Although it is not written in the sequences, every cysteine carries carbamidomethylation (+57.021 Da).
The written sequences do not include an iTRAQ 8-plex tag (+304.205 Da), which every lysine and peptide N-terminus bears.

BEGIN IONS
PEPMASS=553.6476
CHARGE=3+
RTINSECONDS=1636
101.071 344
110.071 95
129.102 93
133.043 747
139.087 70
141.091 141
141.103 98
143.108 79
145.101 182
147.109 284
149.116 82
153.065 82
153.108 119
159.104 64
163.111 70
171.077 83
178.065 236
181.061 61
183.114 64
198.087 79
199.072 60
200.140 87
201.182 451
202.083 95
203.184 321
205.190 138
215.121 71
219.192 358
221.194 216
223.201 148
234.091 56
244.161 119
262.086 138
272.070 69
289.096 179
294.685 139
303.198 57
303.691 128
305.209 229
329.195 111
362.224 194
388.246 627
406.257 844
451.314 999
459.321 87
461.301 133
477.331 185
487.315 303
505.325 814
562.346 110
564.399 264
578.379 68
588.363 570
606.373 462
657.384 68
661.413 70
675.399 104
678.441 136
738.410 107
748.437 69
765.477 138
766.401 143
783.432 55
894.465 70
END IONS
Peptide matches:
1. TVTCQSNLK, 99%
Mass error: -4.4 ppm; Explained intensity: 50%; Bond coverage: 8 of 8; Measured neutral mass: 1657.921 Da; Residues the ladder does not order: none
Peak annotations:
451.314 y1
406.257 b1
505.325 b2
133.043 C(cam) immonium
588.363 b3-H2O
606.373 b3
101.071 Q immonium
487.315 b2-H2O
564.399 y2
305.209 whole tag
477.331 a2
766.401 b4
765.477 y4
678.441 y3
738.410 a4
661.413 y3-NH3
894.465 b5
578.379 a3

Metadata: The sample derives from Capra hircus. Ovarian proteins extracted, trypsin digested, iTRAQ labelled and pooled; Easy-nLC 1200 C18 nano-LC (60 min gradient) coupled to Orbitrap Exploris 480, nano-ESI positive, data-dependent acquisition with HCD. Sample conditions: strain: Anhui white goat; material: ovary; itraq mix: prepubertal and pubertal ovaries. Enzymatic digestion was performed using trypsin.